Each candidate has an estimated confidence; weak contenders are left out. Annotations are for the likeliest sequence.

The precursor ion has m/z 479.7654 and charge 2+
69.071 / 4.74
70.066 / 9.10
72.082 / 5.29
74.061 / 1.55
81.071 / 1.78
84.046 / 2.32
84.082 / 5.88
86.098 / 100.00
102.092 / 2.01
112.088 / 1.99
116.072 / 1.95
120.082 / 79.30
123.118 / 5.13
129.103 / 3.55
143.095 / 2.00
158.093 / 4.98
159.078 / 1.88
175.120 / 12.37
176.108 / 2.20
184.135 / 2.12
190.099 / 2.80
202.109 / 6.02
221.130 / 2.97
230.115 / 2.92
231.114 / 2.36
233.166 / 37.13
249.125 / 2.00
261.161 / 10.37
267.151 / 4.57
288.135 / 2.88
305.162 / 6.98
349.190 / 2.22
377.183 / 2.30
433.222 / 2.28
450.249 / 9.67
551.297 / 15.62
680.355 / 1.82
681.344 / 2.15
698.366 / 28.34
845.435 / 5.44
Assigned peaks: 74.061 T immonium | 86.098 L/I immonium | 112.088 R-NH3 immonium | 120.082 F immonium | 158.093 y1-NH3 | 159.078 int TG | 175.120 y1 | 221.130 int FT-CO | 230.115 int TGA | 231.114 int FT-H2O | 233.166 a2 | 249.125 int FT | 261.161 b2 | 305.162 y2-NH3 | 377.183 int FTGA | 433.222 y4-NH3 | 450.249 y4 | 551.297 y5 | 680.355 y6-H2O | 681.344 y6-NH3 | 698.366 y6 | 845.435 y7
Peptide: IFFTGAFR
Reliability: 99%
Elemental formula: C48H67N11O10; Bond coverage: 5 of 7; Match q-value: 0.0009; Organism: Mycolicibacterium smegmatis; Residues the ladder does not order: G5-F7

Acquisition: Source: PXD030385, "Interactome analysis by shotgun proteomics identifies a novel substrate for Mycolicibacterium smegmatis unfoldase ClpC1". The sample analysed here came from Mycolicibacterium smegmatis MC2 155. The sample: strain: MC2155; treatment: anti-FLAG co-immunoprecipitation. Protease used: trypsin. The instrument in this experiment was Q Exactive.